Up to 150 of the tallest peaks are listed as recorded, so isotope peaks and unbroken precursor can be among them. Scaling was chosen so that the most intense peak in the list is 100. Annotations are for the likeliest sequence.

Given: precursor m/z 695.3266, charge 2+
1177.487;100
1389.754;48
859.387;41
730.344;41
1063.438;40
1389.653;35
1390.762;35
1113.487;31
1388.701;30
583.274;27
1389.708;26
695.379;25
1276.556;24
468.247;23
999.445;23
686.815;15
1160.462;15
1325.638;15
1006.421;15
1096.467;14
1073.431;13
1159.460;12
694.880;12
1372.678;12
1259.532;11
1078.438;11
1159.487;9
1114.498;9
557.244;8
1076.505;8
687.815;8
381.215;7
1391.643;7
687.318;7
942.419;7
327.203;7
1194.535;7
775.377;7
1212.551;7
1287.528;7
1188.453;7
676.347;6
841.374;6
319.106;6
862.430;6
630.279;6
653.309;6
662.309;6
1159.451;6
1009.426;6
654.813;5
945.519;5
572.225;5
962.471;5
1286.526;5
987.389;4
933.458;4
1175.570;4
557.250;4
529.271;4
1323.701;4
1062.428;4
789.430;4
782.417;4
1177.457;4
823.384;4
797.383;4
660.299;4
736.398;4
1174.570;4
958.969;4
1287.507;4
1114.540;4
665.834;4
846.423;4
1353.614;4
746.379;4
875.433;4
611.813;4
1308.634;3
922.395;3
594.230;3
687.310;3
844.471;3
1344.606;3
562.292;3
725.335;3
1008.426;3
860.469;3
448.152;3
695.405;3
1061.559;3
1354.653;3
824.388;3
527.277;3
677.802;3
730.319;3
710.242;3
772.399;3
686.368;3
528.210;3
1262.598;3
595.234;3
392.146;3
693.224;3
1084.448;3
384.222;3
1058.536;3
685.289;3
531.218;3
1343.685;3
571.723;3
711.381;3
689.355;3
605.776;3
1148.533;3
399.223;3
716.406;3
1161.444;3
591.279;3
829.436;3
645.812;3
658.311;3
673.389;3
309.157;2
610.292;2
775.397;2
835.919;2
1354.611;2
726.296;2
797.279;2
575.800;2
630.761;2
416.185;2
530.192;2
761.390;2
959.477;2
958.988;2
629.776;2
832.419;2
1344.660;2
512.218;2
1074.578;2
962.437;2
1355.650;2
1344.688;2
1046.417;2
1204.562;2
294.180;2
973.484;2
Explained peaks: 294.18 = y2, 381.22 = y3, 468.25 = y4, 583.27 = y5, 730.34 = y6, 859.39 = y7, 1006.42 = y8, 1063.44 = y9, 1177.49 = y10, 1276.56 = y11, 327.20 = b3, 384.22 = b4, 660.30 = b6, 922.40 = b8, 1009.43 = b9, 1096.47 = b10, 841.37 = y7-H2O, 942.42 = y8-CH4SO, 999.45 = y9-CH4SO, 1046.42 = y9-NH3, 1113.49 = y10-CH4SO, 1159.49 = y10-H2O, 1160.46 = y10-NH3, 1212.55 = y11-CH4SO, 1259.53 = y11-NH3, 629.78 = y11-H2O²⁺, 686.82 = p-NH3²⁺, 319.11 = int NGM[+15.9949], 392.15 = int EFD, 448.15 = int NGM[+15.9949]E, 687.32 = p-NH3²⁺ isotope, 687.82 = p-NH3²⁺ 2nd isotope, 1114.50 = y10-CH4SO isotope
Rank 1: LVNGM[+15.9949]EFDSSFK, 99%
PTMs: oxidation on M5 | Chemical formula: C61H92N14O21S | Cleavages seen: 10 of 11 | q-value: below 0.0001 | Protein: peptidylprolyl isomerase (D1632_09790, A0A3M7LFE4) | Taxon: Chryseobacterium nematophagum | Measured neutral mass: 1388.639 Da | Order taken from the database: F11-K12

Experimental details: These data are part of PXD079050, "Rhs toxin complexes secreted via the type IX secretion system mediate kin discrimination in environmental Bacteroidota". Origin (species): Chryseobacterium nematophagum. Overnight culture supernatants were filtered and proteins precipitated with TCA, then digested with trypsin by FASP. Peptides were run by nanoLC on a C18 Aurora column coupled to a timsTOF HT in DDA-PASEF mode. Experimental condition: material: culture supernatant (secreted proteins); time: overnight culture; extract: TCA precipitation. Proteins were cut into peptides with trypsin. Note that the instrument was timsTOF HT.